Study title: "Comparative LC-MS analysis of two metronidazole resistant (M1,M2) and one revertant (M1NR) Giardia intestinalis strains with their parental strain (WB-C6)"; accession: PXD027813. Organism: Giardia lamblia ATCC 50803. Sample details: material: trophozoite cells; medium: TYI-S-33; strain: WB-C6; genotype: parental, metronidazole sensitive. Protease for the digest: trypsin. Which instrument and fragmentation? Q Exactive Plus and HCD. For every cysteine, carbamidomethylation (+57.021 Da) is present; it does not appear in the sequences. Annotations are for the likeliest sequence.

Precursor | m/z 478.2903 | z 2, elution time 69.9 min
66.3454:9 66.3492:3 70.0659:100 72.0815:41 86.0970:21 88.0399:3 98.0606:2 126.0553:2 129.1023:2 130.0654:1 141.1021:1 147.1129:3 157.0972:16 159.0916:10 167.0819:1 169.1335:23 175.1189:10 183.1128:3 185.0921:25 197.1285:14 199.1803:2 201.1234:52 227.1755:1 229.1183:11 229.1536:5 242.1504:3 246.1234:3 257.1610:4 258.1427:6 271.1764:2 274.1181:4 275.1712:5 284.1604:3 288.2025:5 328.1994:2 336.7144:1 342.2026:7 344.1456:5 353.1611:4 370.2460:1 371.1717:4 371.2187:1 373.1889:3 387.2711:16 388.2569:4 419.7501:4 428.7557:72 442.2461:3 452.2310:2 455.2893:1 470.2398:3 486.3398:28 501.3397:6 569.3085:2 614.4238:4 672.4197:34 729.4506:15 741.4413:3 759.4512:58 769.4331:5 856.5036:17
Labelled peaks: y1+ +R = 175.12; y2+ +L = 288.20; y3+ +V = 387.27; y4+ +V = 486.34; y5+ +W = 672.42; y5++ = 336.71; y6+ +S = 759.45; y7+ +P = 856.50; y7++ = 428.76; b2+ +VP = 197.13; b3+ +S = 284.16; b4+ +W = 470.24; b5+ +V = 569.31; y2-NH3+ = 271.18; y3-NH3+ = 370.25; y5-NH3++ = 328.20; y6-H2O+ = 741.44; y7-H2O++ = 419.75; b4-H2O+ = 452.23; a2+ = 169.13; a4+ = 442.25; int(PS-CO) = 157.10; int(PS-H2O) = 167.08; int(PS) = 185.09; int(SW-CO) = 246.12; int(SW) = 274.12; int(PSW-H2O) = 353.16; int(PSW) = 371.17; int(SWV) = 373.19; immonium P = 70.07; immonium V = 72.08; immonium L/I = 86.10; immonium W = 159.09
Peptide: VPSWVVLR (99%)
Modified residues: none; Theoretical neutral mass: 954.5651 Da; Mass error: +1.0 ppm; Intensity explained: 76%; Measured neutral mass: 954.566 Da; Residues whose order the peaks leave open: none